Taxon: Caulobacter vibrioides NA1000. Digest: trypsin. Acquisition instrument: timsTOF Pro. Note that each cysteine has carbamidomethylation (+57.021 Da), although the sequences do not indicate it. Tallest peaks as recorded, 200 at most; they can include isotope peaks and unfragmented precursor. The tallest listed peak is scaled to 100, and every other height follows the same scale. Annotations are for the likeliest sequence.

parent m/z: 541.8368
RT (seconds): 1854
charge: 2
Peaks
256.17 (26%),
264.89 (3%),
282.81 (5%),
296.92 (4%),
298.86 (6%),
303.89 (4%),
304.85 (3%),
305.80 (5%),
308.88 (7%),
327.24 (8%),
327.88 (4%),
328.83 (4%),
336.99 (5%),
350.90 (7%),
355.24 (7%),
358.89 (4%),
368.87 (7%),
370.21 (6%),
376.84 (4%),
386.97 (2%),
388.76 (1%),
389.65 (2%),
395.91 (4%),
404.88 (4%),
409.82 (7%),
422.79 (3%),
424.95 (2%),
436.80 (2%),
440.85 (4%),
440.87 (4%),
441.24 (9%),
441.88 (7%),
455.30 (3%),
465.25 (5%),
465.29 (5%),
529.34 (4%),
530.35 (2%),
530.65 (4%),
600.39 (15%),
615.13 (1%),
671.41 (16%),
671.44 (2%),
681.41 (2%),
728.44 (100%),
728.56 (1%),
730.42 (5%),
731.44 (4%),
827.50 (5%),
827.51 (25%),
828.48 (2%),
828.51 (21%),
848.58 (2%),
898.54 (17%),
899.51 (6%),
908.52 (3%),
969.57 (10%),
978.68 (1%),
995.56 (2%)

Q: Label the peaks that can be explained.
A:
m/z 256.17: b(3)
m/z 465.29: b(6)-H2O
m/z 529.34: y(5)
m/z 600.39: y(6)
m/z 671.41: y(7)
m/z 728.44: y(8)
m/z 827.51: y(9)
m/z 828.51: y(9) 13C
m/z 898.54: y(10)
m/z 969.57: y(11)

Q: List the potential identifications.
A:
1. IAAVGAAAAIVR, probability 99%